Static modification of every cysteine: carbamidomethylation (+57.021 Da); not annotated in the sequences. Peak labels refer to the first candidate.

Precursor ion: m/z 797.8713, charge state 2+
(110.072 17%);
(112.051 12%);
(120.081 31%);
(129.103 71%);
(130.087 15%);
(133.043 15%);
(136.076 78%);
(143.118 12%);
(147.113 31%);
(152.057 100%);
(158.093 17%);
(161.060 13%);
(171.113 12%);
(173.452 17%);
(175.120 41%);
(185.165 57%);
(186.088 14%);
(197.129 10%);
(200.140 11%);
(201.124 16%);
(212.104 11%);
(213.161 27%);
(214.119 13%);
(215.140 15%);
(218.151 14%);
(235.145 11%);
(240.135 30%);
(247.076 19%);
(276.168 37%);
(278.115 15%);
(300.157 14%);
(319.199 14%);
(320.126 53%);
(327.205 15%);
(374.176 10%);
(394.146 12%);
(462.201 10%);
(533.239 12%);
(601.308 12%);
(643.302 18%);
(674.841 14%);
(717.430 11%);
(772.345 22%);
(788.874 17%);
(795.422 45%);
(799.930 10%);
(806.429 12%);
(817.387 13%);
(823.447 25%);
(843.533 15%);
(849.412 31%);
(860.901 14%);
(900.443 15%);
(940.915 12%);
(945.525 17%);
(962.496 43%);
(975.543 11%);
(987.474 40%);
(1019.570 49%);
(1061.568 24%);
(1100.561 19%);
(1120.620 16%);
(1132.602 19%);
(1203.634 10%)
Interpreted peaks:
| m/z | ion |
|---|---|
| 175.120 | y_1 +R |
| 643.302 | y_5 |
| 772.345 | y_6 +E |
| 900.443 | y_7 +K |
| 987.474 | y_8 +S |
| 1100.561 | y_9 +L |
| 601.308 | y_10++ +T |
| 674.841 | y_11++ +F |
| 247.076 | b_2 +MD |
| 394.146 | b_3 +F |
| 158.093 | y_1-NH3 |
| 788.874 | prec-H2O++ |
| 110.072 | imm. H |
| 120.081 | imm. F |
Peptide candidates:
  MDFTLSKEHEMAR [confident]
Calculated monoisotopic mass: 1593.7279 Da; Precursor mass error: +0.1 ppm; Share of listed intensity explained: 20%; Precursor neutral mass: 1593.728 Da
Likely also present: FGDAAAVISQDKDTR, charge 2, m/z 797.40; its peaks: y_2 276.168, b_3 320.126, b_5 462.201, b_6 533.239, y_7 849.412, y_8 962.496, y_9 1061.568, y_10 1132.602, y_11 1203.634

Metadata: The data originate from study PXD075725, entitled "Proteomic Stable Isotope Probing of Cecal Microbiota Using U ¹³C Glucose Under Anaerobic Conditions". The enzyme used for digestion was trypsin. Acquisition details: instrument Orbitrap Fusion Lumos, fragmentation HCD.